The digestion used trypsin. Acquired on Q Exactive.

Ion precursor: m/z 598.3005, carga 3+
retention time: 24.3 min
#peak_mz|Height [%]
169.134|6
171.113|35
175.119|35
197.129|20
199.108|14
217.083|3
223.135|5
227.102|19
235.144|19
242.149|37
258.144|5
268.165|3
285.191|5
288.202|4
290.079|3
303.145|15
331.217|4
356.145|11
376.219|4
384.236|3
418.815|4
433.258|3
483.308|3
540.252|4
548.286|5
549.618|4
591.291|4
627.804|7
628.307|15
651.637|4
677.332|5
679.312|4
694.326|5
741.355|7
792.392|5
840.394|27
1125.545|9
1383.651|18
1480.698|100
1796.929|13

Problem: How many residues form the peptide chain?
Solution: Peptide length = 17 residues.

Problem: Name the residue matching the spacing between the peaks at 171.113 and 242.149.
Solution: A difference of 71.036 is observed; it matches alanine (A), residue mass 71.037.

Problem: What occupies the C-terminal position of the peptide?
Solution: The residue is arginine (R).

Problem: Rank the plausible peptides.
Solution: LGAAPEEESAYVTGSRR
ID confidence: 99%
Other contenders: nothing close

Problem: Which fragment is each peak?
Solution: 175.119 (y1 +R), 331.217 (y2 +R), 1125.545 (y10), 627.804 (y11²⁺ +E), 1383.651 (y12 +E), 1480.698 (y13 +P), 840.394 (y16²⁺ +GAA), 171.113 (b2 +LG), 242.149 (b3 +A), 199.108 (internal-PE-CO), 217.083 (internal-ES), 227.102 (internal-PE), 258.144 (internal-VTG), 356.145 (internal-PEE)

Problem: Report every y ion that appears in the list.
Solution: y1, y2, y10, y11, y12, y13 and y16.